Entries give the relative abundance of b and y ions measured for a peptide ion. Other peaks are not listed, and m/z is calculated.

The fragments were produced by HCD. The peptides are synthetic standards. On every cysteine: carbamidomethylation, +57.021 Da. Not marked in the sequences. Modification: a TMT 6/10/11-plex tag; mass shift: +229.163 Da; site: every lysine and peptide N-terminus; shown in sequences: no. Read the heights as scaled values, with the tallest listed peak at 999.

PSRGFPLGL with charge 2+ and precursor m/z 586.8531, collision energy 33
132.10 / 130 "y1"
189.12 / 320 "y2"
302.21 / 50 "y3"
314.19 / 70 "b4^2"
387.73 / 330 "b5^2"
399.26 / 579 "y4"
414.26 / 90 "b2"
436.25 / 480 "b6^2"
492.80 / 999 "b7^2"
521.31 / 639 "b8^2"
546.33 / 60 "y5"
570.36 / 130 "b3"
627.38 / 60 "b4"
759.45 / 20 "y7"
774.45 / 210 "b5"
846.48 / 20 "y8"
984.58 / 110 "b7"
1041.60 / 50 "b8"

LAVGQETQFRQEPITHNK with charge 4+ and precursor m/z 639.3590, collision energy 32
314.19 / 666 "y3^2"
343.25 / 83 "b1"
364.72 / 375 "y4^2"
376.28 / 333 "y1"
414.29 / 125 "b2"
469.78 / 250 "y6^2"
490.32 / 999 "y2"
513.36 / 208 "b3"
570.38 / 83 "b4"
576.65 / 83 "y12^3"
627.38 / 458 "y3"
680.38 / 125 "b10^2"
681.36 / 42 "y15^3"
689.04 / 42 "b16^3"
698.44 / 125 "b5"
727.05 / 83 "b17^3"
728.43 / 291 "y4"
744.41 / 83 "b11^2"
749.92 / 42 "y10^2"
808.93 / 999 "b12^2"
827.48 / 166 "b6"
857.46 / 166 "b13^2"
864.47 / 83 "y12^2"
914.00 / 500 "b14^2"
928.53 / 42 "b7"
964.53 / 500 "b15^2"
1021.53 / 42 "y15^2"

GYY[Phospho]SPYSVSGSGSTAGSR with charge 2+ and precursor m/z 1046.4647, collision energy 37
175.12 / 999 "y1"
262.15 / 210 "y2"
287.19 / 859 "b1"
319.17 / 300 "y3"
390.21 / 380 "y4"
450.26 / 679 "b2"
491.26 / 290 "y5"
635.31 / 170 "y7"
693.28 / 400 "b3"
722.34 / 150 "y8"
779.36 / 290 "y9"
780.32 / 509 "b4"
866.40 / 589 "y10"
965.46 / 370 "y11"
1040.43 / 280 "b6"
1052.50 / 310 "y12"
1215.56 / 200 "y13"
1312.61 / 729 "y14"
1399.64 / 280 "y15"
1917.81 / 100 "b17"

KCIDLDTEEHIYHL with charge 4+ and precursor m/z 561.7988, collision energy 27
132.10 / 200 "y1"
269.16 / 180 "y2"
294.22 / 40 "b1^2"
341.69 / 280 "y5^2"
374.23 / 40 "b2^2"
406.21 / 200 "y6^2"
430.78 / 60 "b3^2"
432.22 / 170 "y3"
470.73 / 30 "y7^2"
488.29 / 340 "b4^2"
521.25 / 430 "y8^2"
544.83 / 140 "b5^2"
545.31 / 240 "y4"
567.30 / 819 "b10^3"
578.77 / 20 "y9^2"
602.34 / 999 "b6^2"
604.99 / 450 "b11^3"
635.31 / 20 "y10^2"
652.87 / 220 "b7^2"
659.34 / 460 "b12^3"
682.37 / 160 "y5"
705.03 / 270 "b13^3"
717.39 / 440 "b8^2"
781.91 / 430 "b9^2"
811.41 / 60 "y6"
850.44 / 70 "b10^2"
906.98 / 30 "b11^2"
988.51 / 20 "b12^2"

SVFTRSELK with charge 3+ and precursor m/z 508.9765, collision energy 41
245.18 / 50 "y2^2"
317.20 / 466 "b1"
376.28 / 999 "y1"
410.75 / 216 "b5^2"
416.27 / 949 "b2"
431.27 / 50 "y5^2"
454.26 / 33 "b6^2"
481.80 / 67 "y6^2"
489.36 / 782 "y2"
518.78 / 283 "b7^2"
555.33 / 133 "y7^2"
563.34 / 799 "b3"
575.33 / 83 "b8^2"
604.86 / 100 "y8^2"
618.40 / 316 "y3"
664.39 / 283 "b4"
705.43 / 682 "y4"
1036.56 / 33 "b7"

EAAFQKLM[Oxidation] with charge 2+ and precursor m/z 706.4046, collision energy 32
166.05 / 190 "y1"
359.21 / 270 "b1"
430.25 / 190 "b2"
501.29 / 240 "b3"
567.34 / 709 "b6^2"
623.88 / 999 "b7^2"
636.40 / 70 "y3"
648.36 / 190 "b4"
764.45 / 50 "y4"
776.41 / 170 "b5"
911.52 / 70 "y5"
982.56 / 80 "y6"
1053.60 / 110 "y7"

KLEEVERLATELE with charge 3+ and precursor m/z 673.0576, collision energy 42
148.06 / 885 "y1"
261.14 / 522 "y2"
294.22 / 568 "b1^2"
350.76 / 250 "b2^2"
415.28 / 749 "b3^2"
479.80 / 999 "b4^2"
529.34 / 885 "b5^2"
587.43 / 227 "b1"
593.86 / 772 "b6^2"
671.91 / 204 "b7^2"
700.51 / 68 "b2"
763.97 / 91 "b9^2"
814.49 / 159 "b10^2"
829.55 / 114 "b3"
831.46 / 250 "y7"
879.01 / 272 "b11^2"
958.60 / 159 "b4"
960.50 / 91 "y8"
1059.57 / 250 "y9"
1186.71 / 91 "b6"
1188.61 / 182 "y10"
1317.65 / 136 "y11"
1430.74 / 204 "y12"

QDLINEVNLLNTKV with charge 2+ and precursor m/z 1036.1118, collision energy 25
358.23 / 260 "b1"
473.26 / 749 "b2"
475.34 / 210 "y2"
576.39 / 230 "y3"
586.34 / 360 "b3"
690.43 / 380 "y4"
699.42 / 549 "b4"
803.52 / 260 "y5"
813.47 / 170 "b5"
916.60 / 130 "y6"
942.51 / 330 "b6"
977.57 / 999 "b13^2"
1030.65 / 340 "y7"
1041.58 / 320 "b7"
1129.71 / 230 "y8"
1155.62 / 120 "b8"
1258.76 / 100 "y9"
1268.70 / 130 "b9"
1372.80 / 270 "y10"
1381.79 / 150 "b10"
1485.88 / 100 "y11"
1495.83 / 60 "b11"
1596.88 / 20 "b12"
1598.97 / 190 "y12"
1713.99 / 60 "y13"

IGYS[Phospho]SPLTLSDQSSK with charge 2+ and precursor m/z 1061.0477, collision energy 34
343.25 / 779 "b1"
376.28 / 619 "y1"
400.28 / 509 "b2"
463.31 / 370 "y2"
550.34 / 330 "y3"
563.34 / 470 "b3"
652.87 / 60 "y10^2"
678.40 / 999 "y4"
793.43 / 220 "y5"
880.46 / 609 "y6"
993.54 / 310 "y7"
1094.59 / 270 "y8"
1207.67 / 50 "y9"
1304.73 / 460 "y10"
1391.76 / 240 "y11"

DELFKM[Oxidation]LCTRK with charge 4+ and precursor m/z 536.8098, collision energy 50
266.69 / 140 "y2^2"
317.22 / 130 "y3^2"
345.20 / 999 "b1"
376.28 / 759 "y1"
397.23 / 40 "y4^2"
453.77 / 60 "y5^2"
474.24 / 759 "b2"
546.33 / 420 "b5^2"
587.32 / 490 "b3"
590.32 / 30 "b10^3"
734.39 / 190 "b4"
884.98 / 40 "b10^2"
906.54 / 30 "y5"
1612.85 / 20 "b9"

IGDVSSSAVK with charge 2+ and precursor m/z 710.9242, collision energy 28
343.25 / 320 "b1"
376.28 / 310 "y1"
400.28 / 50 "b2"
475.34 / 180 "y2"
515.30 / 999 "b3"
546.38 / 50 "y3"
614.37 / 180 "b4"
633.41 / 110 "y4"
701.40 / 110 "b5"
720.45 / 130 "y5"
807.48 / 240 "y6"
906.55 / 729 "y7"
946.50 / 100 "b8"
1045.57 / 150 "b9"
1078.59 / 290 "y9"

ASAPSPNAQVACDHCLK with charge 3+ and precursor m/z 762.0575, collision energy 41
301.21 / 170 "b1"
376.28 / 350 "y1"
388.24 / 250 "b2"
393.73 / 60 "y4^2"
459.28 / 549 "b3"
489.36 / 340 "y2"
531.26 / 50 "y6^2"
556.33 / 100 "b4"
566.78 / 50 "y7^2"
643.36 / 999 "b5"
649.39 / 420 "y3"
786.45 / 330 "y4"
854.46 / 150 "b7"
901.48 / 40 "y5"
925.49 / 210 "b8"
1053.55 / 160 "b9"
1061.51 / 120 "y6"
1132.54 / 240 "y7"
1231.61 / 60 "y8"

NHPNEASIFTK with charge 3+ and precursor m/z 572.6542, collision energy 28
312.70 / 50 "y3^2"
344.21 / 40 "b1"
346.69 / 200 "b4^2"
369.24 / 10 "y4^2"
376.28 / 240 "y1"
411.21 / 470 "b5^2"
446.73 / 669 "b6^2"
477.32 / 639 "y2"
490.24 / 729 "b7^2"
546.79 / 180 "b8^2"
618.35 / 120 "y9^2"
620.32 / 100 "b9^2"
624.39 / 999 "y3"
670.84 / 30 "b10^2"
692.37 / 10 "b4"
737.48 / 190 "y4"
821.41 / 30 "b5"
824.51 / 250 "y5"
892.45 / 40 "b6"
895.55 / 80 "y6"
979.48 / 50 "b7"
1024.59 / 30 "y7"
1092.56 / 30 "b8"